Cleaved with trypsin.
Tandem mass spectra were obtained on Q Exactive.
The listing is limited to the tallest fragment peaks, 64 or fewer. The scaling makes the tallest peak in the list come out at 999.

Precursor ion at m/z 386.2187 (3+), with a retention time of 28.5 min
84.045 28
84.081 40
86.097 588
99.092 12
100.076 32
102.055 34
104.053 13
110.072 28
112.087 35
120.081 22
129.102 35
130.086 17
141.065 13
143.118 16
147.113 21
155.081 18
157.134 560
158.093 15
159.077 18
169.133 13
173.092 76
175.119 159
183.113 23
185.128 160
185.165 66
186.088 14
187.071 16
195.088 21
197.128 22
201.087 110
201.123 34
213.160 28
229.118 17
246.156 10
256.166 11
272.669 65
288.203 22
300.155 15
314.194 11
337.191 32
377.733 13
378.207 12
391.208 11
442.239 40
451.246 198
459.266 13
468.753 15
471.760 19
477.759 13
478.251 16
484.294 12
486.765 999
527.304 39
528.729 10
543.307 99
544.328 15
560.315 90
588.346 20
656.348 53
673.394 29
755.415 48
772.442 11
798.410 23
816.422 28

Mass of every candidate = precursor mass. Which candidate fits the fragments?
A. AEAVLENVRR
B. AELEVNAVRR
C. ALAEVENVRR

ALAEVENVRR, listed as C. Matches among the b and y ions: 6 for A, 3 for B and 10 for C.

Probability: 0.99
Fragment annotation: 84.045 (E-H2O immonium) | 86.097 (L/I immonium) | 102.055 (E immonium) | 112.087 (R-NH3 immonium) | 157.134 (a2) | 158.093 (y1-NH3) | 173.092 (internal AE-CO) | 175.119 (y1) | 185.128 (b2) | 201.087 (internal AE) | 201.123 (internal EV-CO) | 229.118 (internal EV) | 256.166 (b3) | 272.669 (y4++) | 300.155 (internal AEV) | 314.194 (y2-NH3) | 337.191 (y5++) | 378.207 (y6-NH3++) | 442.239 (y7-H2O++) | 451.246 (y7++) | 477.759 (y8-H2O++) | 478.251 (y8-NH3++) | 486.765 (y8++) | 527.304 (y4-NH3) | 543.307 (y9++) | 544.328 (y4) | 656.348 (y5-NH3) | 755.415 (y6-NH3) | 772.442 (y6)